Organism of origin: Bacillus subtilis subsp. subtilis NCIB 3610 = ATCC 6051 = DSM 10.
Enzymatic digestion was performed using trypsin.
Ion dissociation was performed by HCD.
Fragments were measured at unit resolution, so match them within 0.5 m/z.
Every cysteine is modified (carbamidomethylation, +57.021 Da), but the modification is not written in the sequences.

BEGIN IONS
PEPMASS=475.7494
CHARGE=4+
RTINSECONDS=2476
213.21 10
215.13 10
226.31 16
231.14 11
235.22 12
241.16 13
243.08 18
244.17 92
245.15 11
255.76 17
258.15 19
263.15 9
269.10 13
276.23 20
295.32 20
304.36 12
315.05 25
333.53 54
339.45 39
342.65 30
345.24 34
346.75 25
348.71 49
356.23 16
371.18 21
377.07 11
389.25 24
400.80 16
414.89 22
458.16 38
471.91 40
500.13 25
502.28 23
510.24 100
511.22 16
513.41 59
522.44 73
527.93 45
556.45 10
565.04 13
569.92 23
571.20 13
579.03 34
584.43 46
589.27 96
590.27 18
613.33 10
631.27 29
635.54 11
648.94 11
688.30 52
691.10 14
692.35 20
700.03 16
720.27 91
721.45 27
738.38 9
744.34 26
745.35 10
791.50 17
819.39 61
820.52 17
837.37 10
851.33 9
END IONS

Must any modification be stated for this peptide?
The answer is no.

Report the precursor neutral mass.
1898.968 Da [(m/z − 1.00728) × 4].

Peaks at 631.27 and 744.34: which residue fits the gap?
The observed gap, 113.07, agrees with the residue mass of leucine or isoleucine (L/I), 113.08.

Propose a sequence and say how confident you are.
1. HMAHDVHNTLLEIIEK (confidence 99%)

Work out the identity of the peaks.
269.10 b2
276.23 y2
348.71 b9 3+
371.18 y3-H2O
389.25 y3
414.89 b7 2+
471.91 b8 2+
502.28 y4
522.44 b9 2+
579.03 b10 2+
613.33 y5-H2O
631.27 y5
635.54 b11 2+
691.10 b6 or b12-H2O 2+
700.03 b12 2+
744.34 y6
745.35 y6 isotope

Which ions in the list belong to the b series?
b2, b7, b8, b9, b10, b11 and b12.

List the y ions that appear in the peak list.
y2, y3, y4, y5 and y6.